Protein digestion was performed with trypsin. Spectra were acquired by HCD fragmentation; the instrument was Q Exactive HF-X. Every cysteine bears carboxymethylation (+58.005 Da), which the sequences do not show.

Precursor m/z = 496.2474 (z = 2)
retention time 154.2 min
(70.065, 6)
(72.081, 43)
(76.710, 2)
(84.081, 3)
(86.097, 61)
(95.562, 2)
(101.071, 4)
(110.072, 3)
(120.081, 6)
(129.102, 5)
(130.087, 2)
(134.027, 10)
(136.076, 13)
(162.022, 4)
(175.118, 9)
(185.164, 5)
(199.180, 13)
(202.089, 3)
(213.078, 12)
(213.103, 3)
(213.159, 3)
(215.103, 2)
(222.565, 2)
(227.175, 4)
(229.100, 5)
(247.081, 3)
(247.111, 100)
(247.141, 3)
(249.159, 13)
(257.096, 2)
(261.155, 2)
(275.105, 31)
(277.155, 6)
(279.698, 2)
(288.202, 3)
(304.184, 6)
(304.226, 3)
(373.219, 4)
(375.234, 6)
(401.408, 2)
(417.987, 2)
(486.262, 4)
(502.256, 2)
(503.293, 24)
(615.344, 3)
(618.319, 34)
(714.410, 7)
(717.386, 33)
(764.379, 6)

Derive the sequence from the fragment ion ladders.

The neutral mass of the precursor (m/z 496.2474, 2+) is 990.480 Da.

The y series is read from the C-terminus and starts from water plus a proton (19.018):
y1 175.118: +156.100 = R
y2 288.202: +113.084 = L/I
y3 375.234: +87.032 = S
y4 503.293: +128.059 = Q
y5 618.319: +115.026 = D
y6 717.386: +99.067 = V
Last y -> MH+ (whole peptide): 274.10 = a gap (could be C(+58.01) + L/I, or H + H, in either order)

The steps fix (274.10 Da)VDQSLR, where a mass stands for residues that they leave open. L is written for L/I.

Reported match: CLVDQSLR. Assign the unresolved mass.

C(cm)L weighs 274.099, for the gap of 274.10.
The whole peptide comes to 990.480 Da, against 990.480 measured.

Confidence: confident, 99%
Peak annotations:
- 72.08: immonium V
- 86.10: immonium L/I
- 101.07: immonium Q
- 134.03: a1
- 175.12: y1
- 185.16: int(LV-CO)
- 213.16: int(LV)
- 215.10: int(VD)
- 247.11: a2
- 257.10: b2-H2O
- 275.11: b2
- 288.20: y2
- 375.23: y3
- 486.26: y4-NH3
- 503.29: y4
- 618.32: y5
- 717.39: y6